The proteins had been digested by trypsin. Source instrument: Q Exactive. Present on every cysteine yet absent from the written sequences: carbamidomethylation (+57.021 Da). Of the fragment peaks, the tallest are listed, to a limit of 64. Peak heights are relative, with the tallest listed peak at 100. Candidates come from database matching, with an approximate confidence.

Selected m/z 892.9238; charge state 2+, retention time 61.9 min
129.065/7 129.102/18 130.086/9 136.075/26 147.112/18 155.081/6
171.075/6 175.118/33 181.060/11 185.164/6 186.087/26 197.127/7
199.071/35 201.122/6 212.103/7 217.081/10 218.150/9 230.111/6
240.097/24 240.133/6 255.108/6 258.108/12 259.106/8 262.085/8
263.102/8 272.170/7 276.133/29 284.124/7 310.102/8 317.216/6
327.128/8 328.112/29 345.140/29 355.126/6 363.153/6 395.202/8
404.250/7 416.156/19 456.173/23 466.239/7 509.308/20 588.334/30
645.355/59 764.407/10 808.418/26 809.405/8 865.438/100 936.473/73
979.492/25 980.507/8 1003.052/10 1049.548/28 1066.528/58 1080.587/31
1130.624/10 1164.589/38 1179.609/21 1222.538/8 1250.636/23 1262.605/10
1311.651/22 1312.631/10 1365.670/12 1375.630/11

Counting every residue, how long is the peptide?
17 residues in total.

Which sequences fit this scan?
ESEQFDLAGYGPSSVAK
Confidence: firm
Next best: -

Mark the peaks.
147.112: y1 +K
218.150: y2 +A
317.216: y3 +V
404.250: y4 +S
588.334: y6 +PS
645.355: y7 +G
808.418: y8 +Y
865.438: y9 +G
936.473: y10 +A
1164.589: y12 +DL
1311.651: y13 +F
217.081: b2 +ES
129.102: y1-H2O
130.086: y1-NH3
201.122: y2-NH3
199.071: b2-H2O
328.112: b3-H2O
456.173: b4-H2O
129.065: int. AG
155.081: int. GP
230.111: int. EQ-CO
240.097: int. EQ-H2O
258.108: int. EQ
263.102: int. FD
276.133: int. QF
327.128: int. SEQ-H2O
345.140: int. SEQ
136.075: imm Y

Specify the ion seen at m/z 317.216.
m/z 317.216 is assigned as y3, that is, the last 3 residues (VAK), charge 1+.

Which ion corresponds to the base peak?
Peak at m/z 865.438, assigned y9: the last 9 residues (GYGPSSVAK), charge 1+.

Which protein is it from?
Uncharacterized protein (PANT1444_LOCUS14166, A0A7S0HNG7), residues 22 to 38.

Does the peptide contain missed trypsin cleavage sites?
None present.